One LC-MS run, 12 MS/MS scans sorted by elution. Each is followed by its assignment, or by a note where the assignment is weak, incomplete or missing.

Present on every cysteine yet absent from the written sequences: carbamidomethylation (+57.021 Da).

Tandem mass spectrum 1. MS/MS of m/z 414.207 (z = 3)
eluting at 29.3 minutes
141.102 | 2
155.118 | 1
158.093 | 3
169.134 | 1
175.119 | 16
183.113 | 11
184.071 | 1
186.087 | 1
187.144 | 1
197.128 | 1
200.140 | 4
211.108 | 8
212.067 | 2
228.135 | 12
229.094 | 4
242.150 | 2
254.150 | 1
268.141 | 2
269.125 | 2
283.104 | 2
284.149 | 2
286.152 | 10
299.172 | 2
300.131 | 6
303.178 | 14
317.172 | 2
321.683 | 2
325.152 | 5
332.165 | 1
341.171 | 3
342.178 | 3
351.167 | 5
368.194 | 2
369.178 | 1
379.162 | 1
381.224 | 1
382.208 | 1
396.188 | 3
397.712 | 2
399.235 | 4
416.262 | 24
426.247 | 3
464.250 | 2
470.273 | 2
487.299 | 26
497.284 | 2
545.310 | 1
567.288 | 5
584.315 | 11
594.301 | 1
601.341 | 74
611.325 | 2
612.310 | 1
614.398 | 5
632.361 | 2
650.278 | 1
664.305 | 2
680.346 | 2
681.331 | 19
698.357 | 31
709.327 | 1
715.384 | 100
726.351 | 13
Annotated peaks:
* 611.325 = y5
* 698.357 = y6
* 186.087 = b2
* 299.172 = b3
* 594.301 = y5-NH3
* 680.346 = y6-H2O
* 681.331 = y6-NH3
* 341.171 = y6-NH3(2+)
* 158.093 = a2
Best hit: GQIAGDSYGMLK at M+1 (low)

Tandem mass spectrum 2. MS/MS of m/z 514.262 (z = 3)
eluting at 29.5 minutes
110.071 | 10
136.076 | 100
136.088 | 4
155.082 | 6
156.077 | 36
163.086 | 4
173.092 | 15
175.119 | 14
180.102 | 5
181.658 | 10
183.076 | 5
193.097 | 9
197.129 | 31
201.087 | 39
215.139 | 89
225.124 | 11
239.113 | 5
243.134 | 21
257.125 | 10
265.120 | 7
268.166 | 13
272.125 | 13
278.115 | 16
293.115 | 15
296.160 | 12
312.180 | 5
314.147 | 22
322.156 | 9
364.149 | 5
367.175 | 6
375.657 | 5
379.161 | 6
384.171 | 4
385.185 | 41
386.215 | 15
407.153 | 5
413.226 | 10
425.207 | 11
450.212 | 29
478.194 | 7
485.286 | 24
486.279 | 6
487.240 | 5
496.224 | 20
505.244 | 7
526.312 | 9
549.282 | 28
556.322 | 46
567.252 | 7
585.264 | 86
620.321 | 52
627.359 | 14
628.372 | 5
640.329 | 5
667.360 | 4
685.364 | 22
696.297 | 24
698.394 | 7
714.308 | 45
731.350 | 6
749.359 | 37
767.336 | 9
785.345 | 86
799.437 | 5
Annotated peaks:
* 175.119 = y1
* 312.180 = y2
* 413.226 = y3
* 526.312 = y4
* 627.359 = y5
* 698.394 = y6
* 799.437 = y7
* 640.329 = y13(2+)
* 197.129 = b2-CH4SO
* 110.071 = immonium H
Best hit: IM(+15.99)HGAGGTTATLTHR at M+1 (fairly high)
Intensity explained: 9%; Organism: Mycobacterium tuberculosis

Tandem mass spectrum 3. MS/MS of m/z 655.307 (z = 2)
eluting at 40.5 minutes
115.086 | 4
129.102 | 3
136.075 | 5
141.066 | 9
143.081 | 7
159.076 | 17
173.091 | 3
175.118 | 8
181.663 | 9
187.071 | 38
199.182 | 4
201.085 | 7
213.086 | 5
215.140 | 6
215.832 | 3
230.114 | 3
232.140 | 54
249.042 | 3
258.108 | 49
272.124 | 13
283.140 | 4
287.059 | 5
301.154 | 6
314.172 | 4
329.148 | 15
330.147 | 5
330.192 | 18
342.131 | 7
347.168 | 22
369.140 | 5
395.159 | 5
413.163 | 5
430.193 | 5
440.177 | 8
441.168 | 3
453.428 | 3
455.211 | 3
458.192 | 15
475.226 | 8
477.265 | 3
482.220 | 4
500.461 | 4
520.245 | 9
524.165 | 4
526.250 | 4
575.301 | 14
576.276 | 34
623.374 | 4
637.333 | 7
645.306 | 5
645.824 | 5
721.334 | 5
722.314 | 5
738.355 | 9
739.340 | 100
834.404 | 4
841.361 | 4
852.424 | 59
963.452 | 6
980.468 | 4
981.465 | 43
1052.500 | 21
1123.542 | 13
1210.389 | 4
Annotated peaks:
* 175.118 = y1
* 232.140 = y2
* 347.168 = y3
* 475.226 = y4
* 576.276 = y5
* 739.340 = y6
* 852.424 = y7
* 981.465 = y8
* 1052.500 = y9
* 1123.542 = y10
* 187.071 = b2
* 258.108 = b3
* 329.148 = b4
* 458.192 = b5
* 963.452 = b9
* 330.147 = y3-NH3
* 721.334 = y6-H2O
* 722.314 = y6-NH3
* 834.404 = y7-H2O
* 440.177 = b5-H2O
* 159.076 = a2
* 230.114 = a3
* 430.193 = a5
* 115.086 = internal AA-CO
* 143.081 = internal AA
* 173.091 = internal EA-CO
* 201.085 = internal EA
* 272.124 = internal EAA
* 314.172 = internal AEI
* 136.075 = immonium Y
Best hit: GEAAEIYTQN(+0.98)GR (high)
Intensity explained: 75%; Organism: Mycobacterium tuberculosis

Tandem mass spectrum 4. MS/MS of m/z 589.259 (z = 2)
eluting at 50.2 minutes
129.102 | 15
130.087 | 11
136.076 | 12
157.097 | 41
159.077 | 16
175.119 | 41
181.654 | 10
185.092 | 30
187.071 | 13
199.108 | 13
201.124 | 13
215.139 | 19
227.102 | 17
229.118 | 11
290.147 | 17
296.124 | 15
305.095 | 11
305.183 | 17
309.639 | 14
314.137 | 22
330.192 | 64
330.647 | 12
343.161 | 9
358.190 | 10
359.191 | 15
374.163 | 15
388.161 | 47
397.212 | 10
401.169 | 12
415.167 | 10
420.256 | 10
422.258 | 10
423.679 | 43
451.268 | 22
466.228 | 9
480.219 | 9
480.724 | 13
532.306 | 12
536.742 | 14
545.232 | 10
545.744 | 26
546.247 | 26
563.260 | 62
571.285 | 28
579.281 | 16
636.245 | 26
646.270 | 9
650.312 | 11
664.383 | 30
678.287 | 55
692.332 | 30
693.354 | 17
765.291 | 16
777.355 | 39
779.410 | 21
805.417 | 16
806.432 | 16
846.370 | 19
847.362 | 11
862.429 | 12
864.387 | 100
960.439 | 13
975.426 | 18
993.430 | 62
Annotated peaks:
* 175.119 = y1
* 563.260 = y4
* 678.287 = y5
* 777.355 = y6
* 864.387 = y7
* 993.430 = y8
* 545.744 = y9(2+)
* 185.092 = b2
* 314.137 = b3
* 401.169 = b4
* 846.370 = y7-H2O
* 847.362 = y7-NH3
* 975.426 = y8-H2O
* 536.742 = y9-H2O(2+)
* 296.124 = b3-H2O
* 157.097 = a2
* 199.108 = internal PE-CO
* 227.102 = internal PE
* 546.247 = y9(2+) 13C
Best hit: SPESVDGW(+15.99)ER (medium)

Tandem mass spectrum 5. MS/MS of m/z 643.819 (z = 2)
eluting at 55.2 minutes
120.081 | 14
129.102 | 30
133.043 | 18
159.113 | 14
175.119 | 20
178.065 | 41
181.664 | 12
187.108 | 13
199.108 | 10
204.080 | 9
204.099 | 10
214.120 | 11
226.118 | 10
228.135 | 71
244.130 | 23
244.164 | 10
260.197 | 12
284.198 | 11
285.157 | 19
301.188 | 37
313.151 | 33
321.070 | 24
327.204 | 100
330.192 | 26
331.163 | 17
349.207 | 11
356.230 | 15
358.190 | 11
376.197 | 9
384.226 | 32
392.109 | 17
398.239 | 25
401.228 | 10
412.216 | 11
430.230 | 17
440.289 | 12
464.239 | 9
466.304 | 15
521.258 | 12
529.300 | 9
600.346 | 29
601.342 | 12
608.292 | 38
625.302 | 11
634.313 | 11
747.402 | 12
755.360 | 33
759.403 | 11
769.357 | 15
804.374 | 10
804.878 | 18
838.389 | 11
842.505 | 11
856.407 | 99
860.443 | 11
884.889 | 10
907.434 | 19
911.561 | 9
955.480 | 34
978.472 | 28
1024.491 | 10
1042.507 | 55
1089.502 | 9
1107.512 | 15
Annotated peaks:
* 349.207 = y3
* 464.239 = y4
* 521.258 = y5
* 608.292 = y6
* 755.360 = y7
* 856.407 = y8
* 955.480 = y9
* 1042.507 = y10
* 244.130 = b3
* 331.163 = b4
* 430.230 = b5
* 129.102 = y1-H2O
* 838.389 = y8-H2O
* 1024.491 = y10-H2O
* 226.118 = b3-H2O
* 313.151 = b4-H2O
* 412.216 = b5-H2O
* 634.313 = precursor-H2O(2+)
* 120.081 = immonium F
Best hit: SGVSVTFSGDTTK at M+1 (high)
Intensity explained: 36%; Organism: Mycobacterium tuberculosis

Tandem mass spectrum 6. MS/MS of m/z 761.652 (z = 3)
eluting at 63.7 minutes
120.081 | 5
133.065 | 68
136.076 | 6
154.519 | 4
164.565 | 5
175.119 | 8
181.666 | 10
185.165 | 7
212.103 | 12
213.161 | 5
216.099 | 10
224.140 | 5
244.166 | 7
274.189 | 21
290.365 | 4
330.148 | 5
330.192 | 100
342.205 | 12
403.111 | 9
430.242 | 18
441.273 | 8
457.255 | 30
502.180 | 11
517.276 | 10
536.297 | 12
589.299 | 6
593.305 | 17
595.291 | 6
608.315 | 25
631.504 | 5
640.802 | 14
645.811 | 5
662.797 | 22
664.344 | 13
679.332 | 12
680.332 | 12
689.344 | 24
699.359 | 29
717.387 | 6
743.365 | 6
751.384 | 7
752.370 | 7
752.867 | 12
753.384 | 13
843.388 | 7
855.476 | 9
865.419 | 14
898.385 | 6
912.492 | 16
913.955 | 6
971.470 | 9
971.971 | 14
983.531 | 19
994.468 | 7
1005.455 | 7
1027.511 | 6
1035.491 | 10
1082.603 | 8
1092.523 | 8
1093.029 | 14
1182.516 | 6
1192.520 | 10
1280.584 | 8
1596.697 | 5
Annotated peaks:
* 175.119 = y1
* 430.242 = y4
* 593.305 = y5
* 664.344 = y6
* 865.419 = y8
* 994.468 = y9
* 216.099 = b2
* 120.081 = immonium F
* 136.076 = immonium Y
Best hit: TNMDEFAM(+15.99)GSSTENSAYGPTR at M+1 (low) or TNM(+15.99)DEFAMGSSTENSAYGPTR at M+1 (low)
Localization is not certain.
Organism: Mycobacterium tuberculosis

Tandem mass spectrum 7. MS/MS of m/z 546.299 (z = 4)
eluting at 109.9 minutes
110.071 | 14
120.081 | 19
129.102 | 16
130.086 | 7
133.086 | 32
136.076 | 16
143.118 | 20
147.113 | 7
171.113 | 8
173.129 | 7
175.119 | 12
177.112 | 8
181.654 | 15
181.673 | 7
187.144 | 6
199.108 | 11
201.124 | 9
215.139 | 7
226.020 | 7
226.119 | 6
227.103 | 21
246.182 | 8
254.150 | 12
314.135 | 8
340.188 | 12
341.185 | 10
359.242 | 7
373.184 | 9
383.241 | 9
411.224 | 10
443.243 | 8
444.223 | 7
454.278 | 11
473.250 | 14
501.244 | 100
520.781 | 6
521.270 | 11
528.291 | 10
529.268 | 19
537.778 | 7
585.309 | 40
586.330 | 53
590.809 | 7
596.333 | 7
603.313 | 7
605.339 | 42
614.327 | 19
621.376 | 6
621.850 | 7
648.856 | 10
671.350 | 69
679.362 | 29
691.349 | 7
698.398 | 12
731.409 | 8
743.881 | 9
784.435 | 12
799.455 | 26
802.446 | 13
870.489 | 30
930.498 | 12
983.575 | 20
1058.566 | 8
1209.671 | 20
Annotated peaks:
* 147.113 = y1
* 246.182 = y2
* 383.241 = y3
* 454.278 = y4
* 698.398 = y6
* 799.455 = y7
* 870.489 = y8
* 983.575 = y9
* 1209.671 = y11
* 605.339 = y11(2+)
* 648.856 = y12(2+)
* 373.184 = b3
* 444.223 = b4
* 501.244 = b5
* 614.327 = b6
* 671.350 = b7
* 784.435 = b8
* 443.243 = b9(2+)
* 129.102 = y1-H2O
* 130.086 = y1-NH3
* 596.333 = y11-H2O(2+)
* 590.809 = b12-H2O(2+)
* 473.250 = a5
* 586.330 = a6
* 143.118 = internal GI-CO
* 171.113 = internal GI
* 187.144 = internal LT-CO
* 199.108 = internal PE-CO
* 215.139 = internal LT
* 227.103 = internal PE
* 314.135 = internal SPE
* 340.188 = internal PEL
* 411.224 = internal PELA
* 110.071 = immonium H
Best hit: RSEAGIGLTSPELATLMAHVK at M+1 (high)
Intensity explained: 64%; Organism: Mycobacterium tuberculosis

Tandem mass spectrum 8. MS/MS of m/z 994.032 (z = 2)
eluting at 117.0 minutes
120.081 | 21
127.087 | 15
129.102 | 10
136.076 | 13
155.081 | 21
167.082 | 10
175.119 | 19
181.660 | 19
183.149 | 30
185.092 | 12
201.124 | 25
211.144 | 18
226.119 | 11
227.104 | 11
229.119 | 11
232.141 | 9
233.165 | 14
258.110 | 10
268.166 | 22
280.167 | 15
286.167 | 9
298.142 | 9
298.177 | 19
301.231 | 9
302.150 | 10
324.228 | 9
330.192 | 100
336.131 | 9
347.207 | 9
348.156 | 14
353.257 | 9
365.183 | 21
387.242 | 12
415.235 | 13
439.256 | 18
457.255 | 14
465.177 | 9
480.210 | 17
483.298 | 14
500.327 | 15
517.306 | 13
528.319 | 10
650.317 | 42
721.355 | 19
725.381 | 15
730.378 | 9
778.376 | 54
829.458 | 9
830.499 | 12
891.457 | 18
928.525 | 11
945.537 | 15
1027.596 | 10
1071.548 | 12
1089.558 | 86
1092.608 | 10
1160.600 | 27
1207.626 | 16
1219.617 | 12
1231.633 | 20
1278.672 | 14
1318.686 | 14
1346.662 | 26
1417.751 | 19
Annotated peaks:
* 365.183 = y2
* 480.210 = y3
* 650.317 = y5
* 721.355 = y6
* 778.376 = y7
* 891.457 = y8
* 1089.558 = y10
* 1160.600 = y11
* 1231.633 = y12
* 1346.662 = y13
* 730.378 = y14(2+)
* 415.235 = b4
* 528.319 = b5
* 129.102 = y1-H2O
* 348.156 = y2-NH3
* 1071.548 = y10-H2O
* 233.165 = a2
* 387.242 = a4
* 500.327 = a5
* 258.110 = internal DAA
* 268.166 = internal GPL
* 302.150 = internal FGP
* 324.228 = internal PLL
* 439.256 = internal PLLD
* 120.081 = immonium F
Best hit: LFGPLLDAAPTLGAGLDW(+31.99)K (fairly high)
Intensity explained: 46%; Organism: Mycobacterium tuberculosis

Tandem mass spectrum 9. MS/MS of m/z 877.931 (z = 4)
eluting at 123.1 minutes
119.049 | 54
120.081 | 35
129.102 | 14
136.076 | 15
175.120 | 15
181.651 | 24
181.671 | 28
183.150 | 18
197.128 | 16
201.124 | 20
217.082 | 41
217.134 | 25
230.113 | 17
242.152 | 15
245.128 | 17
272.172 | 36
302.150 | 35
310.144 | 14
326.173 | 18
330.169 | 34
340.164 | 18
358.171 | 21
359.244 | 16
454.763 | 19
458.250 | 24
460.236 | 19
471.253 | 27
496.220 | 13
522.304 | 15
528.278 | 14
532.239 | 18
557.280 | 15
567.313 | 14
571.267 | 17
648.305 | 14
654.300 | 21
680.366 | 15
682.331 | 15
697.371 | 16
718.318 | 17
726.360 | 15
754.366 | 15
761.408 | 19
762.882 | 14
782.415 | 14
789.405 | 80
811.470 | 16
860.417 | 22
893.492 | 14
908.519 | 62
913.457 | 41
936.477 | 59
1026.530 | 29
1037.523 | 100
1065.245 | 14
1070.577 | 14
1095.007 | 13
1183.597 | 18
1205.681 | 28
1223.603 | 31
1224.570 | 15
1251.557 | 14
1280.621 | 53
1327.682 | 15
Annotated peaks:
* 175.120 = y1
* 359.244 = y3
* 522.304 = y4
* 913.457 = y7
* 1026.530 = y8
* 1327.682 = y11
* 1280.621 = y23(2+)
* 242.152 = b2
* 648.305 = b6
* 1223.603 = y10-NH3
* 120.081 = immonium F
* 136.076 = immonium Y
Best hit: QLATSM(+15.99)LADAGFTDVTVAEIESDVLNNYYIAR at M+2 (fairly high)
Intensity explained: 19%; Organism: Mycobacterium tuberculosis

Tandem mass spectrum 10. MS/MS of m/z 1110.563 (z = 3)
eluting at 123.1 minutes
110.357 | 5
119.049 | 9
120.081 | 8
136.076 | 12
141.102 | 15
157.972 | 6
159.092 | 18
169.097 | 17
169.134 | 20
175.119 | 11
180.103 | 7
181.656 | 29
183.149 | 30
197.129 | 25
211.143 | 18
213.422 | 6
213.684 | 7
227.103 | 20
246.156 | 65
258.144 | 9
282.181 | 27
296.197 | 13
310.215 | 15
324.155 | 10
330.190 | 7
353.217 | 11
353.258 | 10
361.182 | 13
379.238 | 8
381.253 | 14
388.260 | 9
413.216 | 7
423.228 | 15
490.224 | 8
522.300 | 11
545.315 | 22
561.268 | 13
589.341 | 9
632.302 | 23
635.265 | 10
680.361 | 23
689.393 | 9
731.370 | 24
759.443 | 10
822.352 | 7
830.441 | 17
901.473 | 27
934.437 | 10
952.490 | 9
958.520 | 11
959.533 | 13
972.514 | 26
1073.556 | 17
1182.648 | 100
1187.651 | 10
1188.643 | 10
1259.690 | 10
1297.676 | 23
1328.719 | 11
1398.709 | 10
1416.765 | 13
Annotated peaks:
* 175.119 = y1
* 246.156 = y2
* 361.182 = y3
* 490.224 = y4
* 561.268 = y5
* 632.302 = y6
* 731.370 = y7
* 830.441 = y8
* 901.473 = y9
* 972.514 = y10
* 1182.648 = y12
* 1297.676 = y13
* 1398.709 = y14
* 635.265 = b6-H2O
* 934.437 = b8-H2O
* 169.134 = internal PV-CO
* 183.149 = internal LP-CO
* 197.129 = internal PV
* 211.143 = internal LP
* 227.103 = internal PE
* 258.144 = internal VTG
* 282.181 = internal PLA
* 296.197 = internal PVV
* 324.155 = internal PEP
* 353.217 = internal PLAA
* 136.076 = immonium Y
* 159.092 = immonium W
Best hit: ETYTGTWLPEPVVTGLDATDPLAAVVAAEDAR at M+1 (fairly high)
Intensity explained: 61%; Organism: Mycobacterium tuberculosis

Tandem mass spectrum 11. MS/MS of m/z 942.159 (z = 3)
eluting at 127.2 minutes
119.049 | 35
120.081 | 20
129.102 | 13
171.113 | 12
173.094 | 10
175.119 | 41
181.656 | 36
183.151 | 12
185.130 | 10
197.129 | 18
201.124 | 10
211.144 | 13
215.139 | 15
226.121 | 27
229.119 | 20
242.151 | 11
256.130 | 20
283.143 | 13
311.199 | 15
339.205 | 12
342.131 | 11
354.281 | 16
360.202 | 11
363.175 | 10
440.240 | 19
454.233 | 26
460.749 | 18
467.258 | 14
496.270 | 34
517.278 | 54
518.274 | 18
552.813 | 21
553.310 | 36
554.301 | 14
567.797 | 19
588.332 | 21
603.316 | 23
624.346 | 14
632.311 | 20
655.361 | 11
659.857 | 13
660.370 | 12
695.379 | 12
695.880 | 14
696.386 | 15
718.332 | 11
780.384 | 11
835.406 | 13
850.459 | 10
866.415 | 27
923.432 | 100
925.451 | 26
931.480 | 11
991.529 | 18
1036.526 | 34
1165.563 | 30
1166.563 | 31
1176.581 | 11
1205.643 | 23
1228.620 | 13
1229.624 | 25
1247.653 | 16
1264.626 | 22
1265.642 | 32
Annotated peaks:
* 175.119 = y1
* 517.278 = y5
* 632.311 = y6
* 866.415 = y8
* 923.432 = y9
* 1036.526 = y10
* 1165.563 = y11
* 1264.626 = y12
* 553.310 = b5
* 1205.643 = b12
* 1247.653 = y25-H2O(2+)
* 242.151 = internal AAV
* 283.143 = internal GPQ
* 339.205 = internal PQL
* 454.233 = internal DPQL
* 120.081 = immonium F
* 1166.563 = y11 13C
Best hit: VDPQLDGPQLAALAAVVELGSFDAAAER at M+1 (fairly high)
Intensity explained: 40%; Organism: Mycobacterium tuberculosis

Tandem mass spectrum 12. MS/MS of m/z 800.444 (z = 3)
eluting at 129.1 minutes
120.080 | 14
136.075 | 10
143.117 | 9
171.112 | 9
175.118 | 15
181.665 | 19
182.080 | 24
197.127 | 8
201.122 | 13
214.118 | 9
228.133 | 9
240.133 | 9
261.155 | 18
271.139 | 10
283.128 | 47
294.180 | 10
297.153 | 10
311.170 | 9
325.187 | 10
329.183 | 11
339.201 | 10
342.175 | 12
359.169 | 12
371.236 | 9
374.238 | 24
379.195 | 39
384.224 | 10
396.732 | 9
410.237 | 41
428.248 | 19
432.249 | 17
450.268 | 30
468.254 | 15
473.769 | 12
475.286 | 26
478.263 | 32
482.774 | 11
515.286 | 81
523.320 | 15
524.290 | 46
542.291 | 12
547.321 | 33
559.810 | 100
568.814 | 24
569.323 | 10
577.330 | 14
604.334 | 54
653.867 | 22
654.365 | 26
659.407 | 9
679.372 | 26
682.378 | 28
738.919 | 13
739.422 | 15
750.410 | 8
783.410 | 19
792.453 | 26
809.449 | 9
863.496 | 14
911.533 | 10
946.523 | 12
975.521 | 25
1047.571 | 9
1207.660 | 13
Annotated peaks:
* 182.080 = y1
* 283.128 = y2
* 679.372 = b8
* 792.453 = b9
* 863.496 = b10
* 1207.660 = b14
* 946.523 = b11-H2O
* 1047.571 = b12-H2O
* 136.075 = immonium Y
Best hit: IPAPSAAAIATTAAVGISALAAGAVTY (low)

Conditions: The sample originates from Mycobacterium tuberculosis H37Rv. Protease: trypsin. The experiment used Orbitrap Eclipse as its mass spectrometer.